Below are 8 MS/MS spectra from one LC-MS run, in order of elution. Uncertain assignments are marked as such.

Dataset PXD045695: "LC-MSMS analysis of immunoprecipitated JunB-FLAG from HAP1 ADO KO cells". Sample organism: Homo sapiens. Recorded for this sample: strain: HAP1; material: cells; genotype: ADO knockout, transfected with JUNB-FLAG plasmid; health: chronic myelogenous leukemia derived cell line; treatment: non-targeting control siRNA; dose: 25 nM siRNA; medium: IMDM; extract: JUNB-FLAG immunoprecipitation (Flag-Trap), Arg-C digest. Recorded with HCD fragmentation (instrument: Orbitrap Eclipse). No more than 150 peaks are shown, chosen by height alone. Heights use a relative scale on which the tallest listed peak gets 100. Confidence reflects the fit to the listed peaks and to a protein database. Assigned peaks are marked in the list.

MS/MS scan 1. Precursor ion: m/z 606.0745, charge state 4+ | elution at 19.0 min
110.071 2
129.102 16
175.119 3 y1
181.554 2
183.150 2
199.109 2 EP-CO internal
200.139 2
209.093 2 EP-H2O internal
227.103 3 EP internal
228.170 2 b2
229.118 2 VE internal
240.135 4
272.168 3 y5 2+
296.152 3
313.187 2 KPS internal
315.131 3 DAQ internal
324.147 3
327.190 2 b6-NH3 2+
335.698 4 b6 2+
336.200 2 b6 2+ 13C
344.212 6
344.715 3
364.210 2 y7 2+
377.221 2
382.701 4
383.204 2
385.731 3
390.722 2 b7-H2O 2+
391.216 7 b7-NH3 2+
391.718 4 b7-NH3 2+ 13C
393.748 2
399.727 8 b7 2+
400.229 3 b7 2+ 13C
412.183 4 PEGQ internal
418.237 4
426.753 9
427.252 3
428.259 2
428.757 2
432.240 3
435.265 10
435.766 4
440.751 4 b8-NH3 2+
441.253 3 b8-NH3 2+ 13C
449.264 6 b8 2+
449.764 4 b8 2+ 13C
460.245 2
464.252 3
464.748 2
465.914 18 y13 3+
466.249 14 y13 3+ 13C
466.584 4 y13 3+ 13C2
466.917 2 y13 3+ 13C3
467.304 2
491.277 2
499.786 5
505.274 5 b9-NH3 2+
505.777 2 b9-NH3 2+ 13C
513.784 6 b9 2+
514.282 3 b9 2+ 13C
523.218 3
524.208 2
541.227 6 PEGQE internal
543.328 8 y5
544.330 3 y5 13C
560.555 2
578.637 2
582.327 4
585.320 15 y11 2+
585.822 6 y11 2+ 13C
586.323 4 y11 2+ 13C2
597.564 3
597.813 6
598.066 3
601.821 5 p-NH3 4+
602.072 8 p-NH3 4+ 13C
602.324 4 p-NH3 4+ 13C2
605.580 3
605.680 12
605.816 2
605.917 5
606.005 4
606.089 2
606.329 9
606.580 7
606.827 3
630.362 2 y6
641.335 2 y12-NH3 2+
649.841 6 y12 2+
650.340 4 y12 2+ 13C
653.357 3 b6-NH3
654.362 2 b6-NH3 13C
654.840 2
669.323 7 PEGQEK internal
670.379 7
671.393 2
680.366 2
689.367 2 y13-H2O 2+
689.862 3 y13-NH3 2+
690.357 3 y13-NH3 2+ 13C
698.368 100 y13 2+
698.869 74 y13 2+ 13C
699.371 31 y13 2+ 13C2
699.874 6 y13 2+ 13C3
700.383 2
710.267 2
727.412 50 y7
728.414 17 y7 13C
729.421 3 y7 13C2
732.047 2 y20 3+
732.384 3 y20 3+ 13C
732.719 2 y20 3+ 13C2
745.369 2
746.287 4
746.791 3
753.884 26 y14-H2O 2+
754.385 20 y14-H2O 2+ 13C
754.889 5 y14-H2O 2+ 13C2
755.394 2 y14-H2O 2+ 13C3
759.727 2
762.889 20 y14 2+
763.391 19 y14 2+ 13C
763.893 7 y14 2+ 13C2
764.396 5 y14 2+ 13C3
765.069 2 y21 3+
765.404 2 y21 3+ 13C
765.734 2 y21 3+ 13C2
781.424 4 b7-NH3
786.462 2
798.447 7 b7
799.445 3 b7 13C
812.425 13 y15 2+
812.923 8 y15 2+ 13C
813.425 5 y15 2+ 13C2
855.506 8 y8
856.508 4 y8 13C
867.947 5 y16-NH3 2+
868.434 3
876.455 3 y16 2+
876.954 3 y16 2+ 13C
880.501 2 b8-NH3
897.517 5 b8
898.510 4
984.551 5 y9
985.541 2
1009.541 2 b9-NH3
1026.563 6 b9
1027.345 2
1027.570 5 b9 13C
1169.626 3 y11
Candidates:
#1 KVKDAQQVEPEGQEKPSPATVR (firm)
Modifications: none
Molecular formula: C103H173N31O36
Calculated monoisotopic mass: 2420.2660 Da

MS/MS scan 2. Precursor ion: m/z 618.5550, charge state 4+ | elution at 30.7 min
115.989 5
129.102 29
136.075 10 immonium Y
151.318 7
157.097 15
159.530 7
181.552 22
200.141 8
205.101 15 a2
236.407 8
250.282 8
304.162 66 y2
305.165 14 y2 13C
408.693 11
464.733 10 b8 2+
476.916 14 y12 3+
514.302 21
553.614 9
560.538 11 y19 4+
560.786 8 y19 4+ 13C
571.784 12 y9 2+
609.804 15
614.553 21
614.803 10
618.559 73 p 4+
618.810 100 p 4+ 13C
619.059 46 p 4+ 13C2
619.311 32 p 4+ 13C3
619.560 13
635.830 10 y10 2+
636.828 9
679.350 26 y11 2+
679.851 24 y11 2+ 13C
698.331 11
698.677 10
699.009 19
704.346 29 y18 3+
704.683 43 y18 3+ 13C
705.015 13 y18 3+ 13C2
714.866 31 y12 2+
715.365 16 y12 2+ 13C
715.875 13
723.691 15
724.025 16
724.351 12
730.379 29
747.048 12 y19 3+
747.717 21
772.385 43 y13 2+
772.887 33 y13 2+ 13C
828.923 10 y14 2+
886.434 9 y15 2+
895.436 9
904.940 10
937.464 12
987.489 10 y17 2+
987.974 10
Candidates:
#1 TMKHTTDLDASKIRSGYFDER (firm)
Modifications: none
Molecular formula: C105H167N31O36S
Calculated monoisotopic mass: 2470.1911 Da

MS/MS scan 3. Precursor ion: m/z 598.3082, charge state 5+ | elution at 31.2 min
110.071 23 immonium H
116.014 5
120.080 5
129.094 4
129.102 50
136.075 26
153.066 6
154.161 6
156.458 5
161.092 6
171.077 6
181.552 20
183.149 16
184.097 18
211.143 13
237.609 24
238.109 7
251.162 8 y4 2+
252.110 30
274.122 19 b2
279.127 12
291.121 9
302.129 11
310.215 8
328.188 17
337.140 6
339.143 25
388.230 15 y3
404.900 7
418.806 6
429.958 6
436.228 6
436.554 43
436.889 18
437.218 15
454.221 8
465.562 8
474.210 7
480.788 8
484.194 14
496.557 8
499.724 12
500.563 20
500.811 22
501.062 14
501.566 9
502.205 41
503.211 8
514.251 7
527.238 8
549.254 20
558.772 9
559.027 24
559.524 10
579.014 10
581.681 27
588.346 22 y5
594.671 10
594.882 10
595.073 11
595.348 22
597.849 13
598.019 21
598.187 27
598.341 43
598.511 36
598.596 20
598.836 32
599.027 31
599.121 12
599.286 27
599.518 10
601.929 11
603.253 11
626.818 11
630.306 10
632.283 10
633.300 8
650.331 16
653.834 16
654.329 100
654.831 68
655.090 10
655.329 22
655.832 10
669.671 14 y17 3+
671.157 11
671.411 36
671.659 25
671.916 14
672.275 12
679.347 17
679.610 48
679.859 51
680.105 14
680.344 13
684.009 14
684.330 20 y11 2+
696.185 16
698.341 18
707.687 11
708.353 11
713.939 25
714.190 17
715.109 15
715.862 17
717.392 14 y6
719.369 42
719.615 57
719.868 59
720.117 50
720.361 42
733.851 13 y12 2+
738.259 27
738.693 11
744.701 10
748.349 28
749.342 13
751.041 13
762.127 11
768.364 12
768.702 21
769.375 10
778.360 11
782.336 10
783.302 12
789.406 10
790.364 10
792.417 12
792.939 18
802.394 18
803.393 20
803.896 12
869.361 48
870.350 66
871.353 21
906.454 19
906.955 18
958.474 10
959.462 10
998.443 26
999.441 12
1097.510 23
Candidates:
#1 LC[+57.0215]VLHEKTPVSEKVTKC[+57.0215]C[+57.0215]TESLVNR (good)
Modifications: carbamidomethylation on C2, carbamidomethylation on C17 and carbamidomethylation on C18
Molecular formula: C125H215N37O41S3
Calculated monoisotopic mass: 2986.5038 Da

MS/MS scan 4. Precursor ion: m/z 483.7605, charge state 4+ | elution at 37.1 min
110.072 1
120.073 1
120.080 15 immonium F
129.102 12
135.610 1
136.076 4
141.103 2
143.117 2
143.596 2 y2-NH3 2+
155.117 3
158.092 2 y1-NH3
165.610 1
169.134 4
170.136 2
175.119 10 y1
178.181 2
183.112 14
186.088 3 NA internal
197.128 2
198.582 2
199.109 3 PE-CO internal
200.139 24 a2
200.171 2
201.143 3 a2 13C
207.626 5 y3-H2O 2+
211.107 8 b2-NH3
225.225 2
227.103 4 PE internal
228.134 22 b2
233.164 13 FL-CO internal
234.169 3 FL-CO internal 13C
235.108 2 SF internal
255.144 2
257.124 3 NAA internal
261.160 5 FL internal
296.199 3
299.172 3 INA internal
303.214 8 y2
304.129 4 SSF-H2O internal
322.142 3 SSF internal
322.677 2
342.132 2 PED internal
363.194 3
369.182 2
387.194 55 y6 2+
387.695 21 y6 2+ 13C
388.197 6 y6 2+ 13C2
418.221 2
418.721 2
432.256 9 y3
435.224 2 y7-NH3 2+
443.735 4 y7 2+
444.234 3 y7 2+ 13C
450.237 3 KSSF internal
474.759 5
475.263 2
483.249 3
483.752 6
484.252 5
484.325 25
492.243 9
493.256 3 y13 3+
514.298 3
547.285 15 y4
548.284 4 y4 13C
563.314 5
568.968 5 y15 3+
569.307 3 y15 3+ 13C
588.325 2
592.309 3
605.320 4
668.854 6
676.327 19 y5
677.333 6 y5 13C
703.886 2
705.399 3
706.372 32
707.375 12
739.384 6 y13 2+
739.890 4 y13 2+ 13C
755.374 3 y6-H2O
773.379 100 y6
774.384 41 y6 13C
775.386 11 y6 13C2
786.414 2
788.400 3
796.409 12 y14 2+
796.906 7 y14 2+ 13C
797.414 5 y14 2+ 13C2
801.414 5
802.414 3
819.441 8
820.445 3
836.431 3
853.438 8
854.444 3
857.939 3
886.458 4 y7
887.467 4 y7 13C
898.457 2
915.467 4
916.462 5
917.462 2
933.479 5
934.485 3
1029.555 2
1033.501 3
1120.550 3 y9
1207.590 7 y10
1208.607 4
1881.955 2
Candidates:
#1 LNINAAKSSFLPEDEKR (firm)
Modifications: none
Molecular formula: C84H138N24O28
Calculated monoisotopic mass: 1931.0112 Da

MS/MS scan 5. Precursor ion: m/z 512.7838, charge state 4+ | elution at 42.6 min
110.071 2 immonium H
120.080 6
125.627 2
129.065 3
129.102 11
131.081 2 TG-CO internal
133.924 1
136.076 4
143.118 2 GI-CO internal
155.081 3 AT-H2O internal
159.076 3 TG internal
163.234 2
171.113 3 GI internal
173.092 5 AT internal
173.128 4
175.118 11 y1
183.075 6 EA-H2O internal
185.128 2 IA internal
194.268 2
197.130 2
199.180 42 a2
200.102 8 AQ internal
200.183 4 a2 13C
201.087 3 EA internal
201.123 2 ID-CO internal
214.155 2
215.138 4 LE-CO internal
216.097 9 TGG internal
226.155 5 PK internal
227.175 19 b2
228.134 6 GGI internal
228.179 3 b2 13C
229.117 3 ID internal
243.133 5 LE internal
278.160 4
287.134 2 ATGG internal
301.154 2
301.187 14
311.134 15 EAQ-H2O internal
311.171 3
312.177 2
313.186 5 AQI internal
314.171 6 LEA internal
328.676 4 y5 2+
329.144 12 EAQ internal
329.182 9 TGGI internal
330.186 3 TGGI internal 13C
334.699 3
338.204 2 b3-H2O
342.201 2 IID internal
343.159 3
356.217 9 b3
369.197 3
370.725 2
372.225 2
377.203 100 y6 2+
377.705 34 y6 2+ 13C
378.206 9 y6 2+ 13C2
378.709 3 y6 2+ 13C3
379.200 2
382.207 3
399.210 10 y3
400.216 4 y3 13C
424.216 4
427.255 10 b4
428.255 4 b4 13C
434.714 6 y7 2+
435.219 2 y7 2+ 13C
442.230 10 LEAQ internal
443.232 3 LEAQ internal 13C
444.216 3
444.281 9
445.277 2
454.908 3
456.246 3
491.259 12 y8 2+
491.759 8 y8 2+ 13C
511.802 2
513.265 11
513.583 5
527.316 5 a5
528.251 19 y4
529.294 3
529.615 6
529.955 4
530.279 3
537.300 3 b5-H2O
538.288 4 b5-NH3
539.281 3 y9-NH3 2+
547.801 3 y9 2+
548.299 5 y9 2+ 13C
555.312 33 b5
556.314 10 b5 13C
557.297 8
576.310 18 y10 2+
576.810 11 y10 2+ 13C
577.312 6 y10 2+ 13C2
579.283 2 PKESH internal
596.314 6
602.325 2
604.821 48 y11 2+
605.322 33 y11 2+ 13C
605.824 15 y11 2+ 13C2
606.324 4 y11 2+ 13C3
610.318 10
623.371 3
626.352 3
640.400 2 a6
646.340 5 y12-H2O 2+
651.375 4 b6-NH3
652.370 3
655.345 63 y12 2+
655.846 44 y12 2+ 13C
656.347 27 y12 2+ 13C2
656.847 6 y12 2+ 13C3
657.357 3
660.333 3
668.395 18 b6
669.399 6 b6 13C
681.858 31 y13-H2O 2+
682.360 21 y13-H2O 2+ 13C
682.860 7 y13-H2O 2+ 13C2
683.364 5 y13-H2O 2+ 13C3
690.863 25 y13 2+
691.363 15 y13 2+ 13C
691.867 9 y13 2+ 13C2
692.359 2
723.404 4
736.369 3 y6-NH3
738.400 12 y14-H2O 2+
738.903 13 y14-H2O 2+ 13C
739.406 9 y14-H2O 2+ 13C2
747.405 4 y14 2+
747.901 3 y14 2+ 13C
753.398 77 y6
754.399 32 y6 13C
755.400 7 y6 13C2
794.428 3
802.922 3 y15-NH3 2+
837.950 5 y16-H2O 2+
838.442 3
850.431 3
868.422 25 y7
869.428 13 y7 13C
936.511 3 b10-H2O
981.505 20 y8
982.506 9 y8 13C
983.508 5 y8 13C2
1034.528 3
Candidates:
#1 LLEAQIATGGIIDPKESHR (firm)
Modifications: none
Molecular formula: C89H150N26O29
Calculated monoisotopic mass: 2047.1062 Da

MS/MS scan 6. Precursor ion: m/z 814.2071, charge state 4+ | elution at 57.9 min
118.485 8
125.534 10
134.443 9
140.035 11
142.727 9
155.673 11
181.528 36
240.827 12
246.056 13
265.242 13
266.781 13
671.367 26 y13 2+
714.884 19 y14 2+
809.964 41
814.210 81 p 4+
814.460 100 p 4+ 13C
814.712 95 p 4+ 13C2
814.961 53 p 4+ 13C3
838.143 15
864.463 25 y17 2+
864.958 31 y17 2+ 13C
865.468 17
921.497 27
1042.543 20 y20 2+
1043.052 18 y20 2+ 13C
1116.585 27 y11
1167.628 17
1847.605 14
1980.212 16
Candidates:
#1 ILRAGGKILTFDQLALDSPKGC[+57.0215]GTVLLSGPR (tentative)

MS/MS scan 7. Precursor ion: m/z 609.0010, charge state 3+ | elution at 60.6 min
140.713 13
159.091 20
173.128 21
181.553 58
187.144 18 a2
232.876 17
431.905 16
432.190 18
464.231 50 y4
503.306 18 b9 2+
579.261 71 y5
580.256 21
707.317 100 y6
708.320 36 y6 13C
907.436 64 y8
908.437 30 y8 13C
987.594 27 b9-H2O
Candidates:
#1 LTKTFLTLSLQDMASR (good)
Modifications: none
Molecular formula: C80H137N21O25S
Calculated monoisotopic mass: 1823.9815 Da

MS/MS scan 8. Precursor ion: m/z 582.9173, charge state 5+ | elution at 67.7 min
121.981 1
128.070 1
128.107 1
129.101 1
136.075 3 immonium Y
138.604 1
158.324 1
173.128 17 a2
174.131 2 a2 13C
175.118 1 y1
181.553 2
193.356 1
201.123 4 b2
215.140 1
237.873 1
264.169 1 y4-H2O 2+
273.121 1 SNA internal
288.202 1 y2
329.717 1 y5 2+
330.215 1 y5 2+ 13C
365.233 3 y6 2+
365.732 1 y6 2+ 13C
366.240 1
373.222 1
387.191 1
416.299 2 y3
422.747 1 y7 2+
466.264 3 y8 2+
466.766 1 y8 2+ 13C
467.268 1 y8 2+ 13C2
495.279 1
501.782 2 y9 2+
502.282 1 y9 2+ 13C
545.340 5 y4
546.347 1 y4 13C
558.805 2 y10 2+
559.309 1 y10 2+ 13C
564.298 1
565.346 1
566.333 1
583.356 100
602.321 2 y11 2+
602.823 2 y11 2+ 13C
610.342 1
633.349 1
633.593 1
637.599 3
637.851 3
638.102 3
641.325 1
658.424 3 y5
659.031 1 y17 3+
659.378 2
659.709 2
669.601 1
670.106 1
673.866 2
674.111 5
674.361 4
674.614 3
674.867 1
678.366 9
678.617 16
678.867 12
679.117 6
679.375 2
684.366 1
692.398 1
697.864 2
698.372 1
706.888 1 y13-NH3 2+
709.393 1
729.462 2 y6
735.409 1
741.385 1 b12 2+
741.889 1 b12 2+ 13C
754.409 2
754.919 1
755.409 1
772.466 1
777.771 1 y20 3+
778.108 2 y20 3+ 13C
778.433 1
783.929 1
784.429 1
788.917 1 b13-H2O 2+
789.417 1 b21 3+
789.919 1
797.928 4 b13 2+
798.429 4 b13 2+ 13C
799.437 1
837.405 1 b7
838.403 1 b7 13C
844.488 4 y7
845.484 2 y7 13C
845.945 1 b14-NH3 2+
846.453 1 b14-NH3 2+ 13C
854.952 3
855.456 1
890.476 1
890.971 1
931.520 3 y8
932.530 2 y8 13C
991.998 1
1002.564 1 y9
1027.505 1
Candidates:
#1 SLYSEKEVFIRELISNASDALEKLR (firm)
Modifications: none
Molecular formula: C129H212N34O42
Calculated monoisotopic mass: 2909.5498 Da